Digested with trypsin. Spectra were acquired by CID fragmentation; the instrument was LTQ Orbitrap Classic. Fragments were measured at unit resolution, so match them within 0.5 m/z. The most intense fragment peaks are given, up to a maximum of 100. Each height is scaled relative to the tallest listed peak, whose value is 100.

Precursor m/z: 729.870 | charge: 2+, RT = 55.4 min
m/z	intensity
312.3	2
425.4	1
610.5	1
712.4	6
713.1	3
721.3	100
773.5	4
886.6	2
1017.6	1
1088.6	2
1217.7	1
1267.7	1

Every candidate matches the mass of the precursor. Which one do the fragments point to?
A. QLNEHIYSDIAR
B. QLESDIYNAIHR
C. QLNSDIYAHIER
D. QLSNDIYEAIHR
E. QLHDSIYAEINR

Answer: B

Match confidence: 0.99
Labelled peaks: 312.3 [y(2)+], 425.4 [y(3)+], 610.5 [y(5)+], 721.3 [p-H2O++], 773.5 [y(6)+], 886.6 [y(7)+], 1017.6 [b(9)-NH3+], 1088.6 [y(9)+], 1217.7 [y(10)+], 1267.7 [b(11)-NH3+]